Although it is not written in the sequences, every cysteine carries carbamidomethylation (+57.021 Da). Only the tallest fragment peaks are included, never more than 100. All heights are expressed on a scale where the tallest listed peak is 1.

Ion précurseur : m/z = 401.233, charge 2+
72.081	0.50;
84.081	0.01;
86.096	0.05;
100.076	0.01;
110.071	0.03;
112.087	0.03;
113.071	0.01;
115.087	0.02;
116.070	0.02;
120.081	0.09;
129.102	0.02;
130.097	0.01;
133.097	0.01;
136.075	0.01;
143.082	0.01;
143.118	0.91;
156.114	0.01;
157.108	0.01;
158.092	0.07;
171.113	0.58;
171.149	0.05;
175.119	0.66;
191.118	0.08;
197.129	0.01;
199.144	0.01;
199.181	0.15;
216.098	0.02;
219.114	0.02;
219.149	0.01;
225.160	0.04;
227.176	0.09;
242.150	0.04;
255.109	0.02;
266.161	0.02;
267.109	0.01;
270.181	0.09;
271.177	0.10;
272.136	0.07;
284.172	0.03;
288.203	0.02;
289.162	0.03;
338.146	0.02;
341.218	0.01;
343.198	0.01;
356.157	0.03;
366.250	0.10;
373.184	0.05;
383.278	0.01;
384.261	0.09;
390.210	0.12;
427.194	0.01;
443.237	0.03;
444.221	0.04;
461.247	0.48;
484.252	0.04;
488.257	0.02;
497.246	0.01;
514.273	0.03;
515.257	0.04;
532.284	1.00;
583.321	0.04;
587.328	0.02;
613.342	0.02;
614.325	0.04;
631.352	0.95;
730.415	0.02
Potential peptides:
#1 AVVAATNR 99%
Mods: none; Calculated monoisotopic mass: 800.4505 Da; Matched intensity: 82%; Bond coverage: 7 of 7; Protein match: Rhoptry neck protein RON5 (RON5, S8ERS3); Position in protein: 1039-1046; Species: Toxoplasma gondii; Precursor neutral mass: 800.451 Da; Order not fixed by the main ion series: none
Matched peaks:
y1	175.12
y2	289.16
y3	390.21
y4	461.25
y5	532.28
y6	631.35
y7	730.42
b2	171.11
b3	270.18
b4	341.22
y1-H2O	157.11
y1-NH3	158.09
y2-NH3	272.14
y3-NH3	373.18
y4-H2O	443.24
y4-NH3	444.22
y5-H2O	514.27
y5-NH3	515.26
y6-H2O	613.34
y6-NH3	614.33
a2	143.12
internal-AA-CO	115.09
internal-AA	143.08
internal-VV-CO	171.15
internal-VV	199.14
internal-TN	216.10
internal-VAA	242.15
internal-VAAT	343.20
immonium V	72.08
immonium R-NH3	112.09

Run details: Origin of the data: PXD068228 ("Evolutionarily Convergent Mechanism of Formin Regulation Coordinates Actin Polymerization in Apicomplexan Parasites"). Sample origin: Toxoplasma gondii ME49. Conditions of this sample: strain: ME49; extract: in-gel tryptic digest. The digesting enzyme was trypsin. The instrument used was Orbitrap Eclipse.